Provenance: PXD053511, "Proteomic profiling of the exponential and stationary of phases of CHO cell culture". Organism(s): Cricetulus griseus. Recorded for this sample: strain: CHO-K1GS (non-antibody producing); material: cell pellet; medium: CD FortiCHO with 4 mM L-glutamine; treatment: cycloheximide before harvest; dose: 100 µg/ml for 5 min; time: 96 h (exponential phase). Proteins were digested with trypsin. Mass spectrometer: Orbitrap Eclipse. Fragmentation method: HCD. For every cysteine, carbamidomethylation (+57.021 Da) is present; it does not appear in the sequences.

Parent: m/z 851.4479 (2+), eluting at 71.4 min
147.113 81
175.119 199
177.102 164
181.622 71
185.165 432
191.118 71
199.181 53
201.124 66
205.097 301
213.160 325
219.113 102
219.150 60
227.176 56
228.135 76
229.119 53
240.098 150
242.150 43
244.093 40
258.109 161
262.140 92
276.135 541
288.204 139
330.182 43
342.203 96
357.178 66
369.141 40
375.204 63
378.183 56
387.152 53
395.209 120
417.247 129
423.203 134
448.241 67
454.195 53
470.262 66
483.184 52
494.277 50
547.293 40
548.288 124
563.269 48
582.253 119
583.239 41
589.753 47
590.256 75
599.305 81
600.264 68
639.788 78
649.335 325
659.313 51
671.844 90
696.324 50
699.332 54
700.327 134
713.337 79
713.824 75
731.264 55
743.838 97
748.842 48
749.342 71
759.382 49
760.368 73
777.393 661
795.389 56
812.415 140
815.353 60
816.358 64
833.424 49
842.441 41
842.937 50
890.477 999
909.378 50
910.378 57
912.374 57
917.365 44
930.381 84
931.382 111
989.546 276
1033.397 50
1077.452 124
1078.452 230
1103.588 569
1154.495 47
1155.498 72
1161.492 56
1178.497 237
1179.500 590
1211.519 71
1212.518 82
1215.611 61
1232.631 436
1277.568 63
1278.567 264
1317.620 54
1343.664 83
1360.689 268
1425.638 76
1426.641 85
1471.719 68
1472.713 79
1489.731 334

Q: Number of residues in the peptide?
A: It contains 14 residues.

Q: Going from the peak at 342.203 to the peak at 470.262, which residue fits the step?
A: The difference is 128.059, which corresponds to glutamine (Q), residue mass 128.059.

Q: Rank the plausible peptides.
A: IVEQENVIQTMELR (high)

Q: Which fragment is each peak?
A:
ion	m/z
y1	175.119
y2	288.204
y3	417.247
y4	548.288
y5	649.335
y6	777.393
y7	890.477
y8	989.546
y9	1103.588
y10	1232.631
y11	1360.689
y12	1489.731
b2	213.160
b3	342.203
b4	470.262
b5	599.305
b7	812.415
y6-H2O	759.382
y6-NH3	760.368
y10-NH3	1215.611
y11-NH3	1343.664
y11-H2O++	671.844
y12-H2O	1471.719
y12-NH3	1472.713
b6-NH3	696.324
b7-NH3	795.389
a2	185.165
precursor-H2O++	842.441
precursor-NH3++	842.937
int VE-CO	201.124
int VE	229.119
int EQ-H2O	240.098
int IQ	242.150
int EN	244.093
int EQ	258.109
int VEQ	357.178
int EQE-H2O	369.141
int EQE	387.152
Probably mixed in: GFAFVTFDDHDSVDK [z=2] - y1 147.113, b2 205.097, y2 262.140, b3 276.135, b4 423.203, y4 448.241, y5 563.269, y6 700.327, y7 815.353, y8 930.381, y9 1077.452, y10 1178.497, y11 1277.568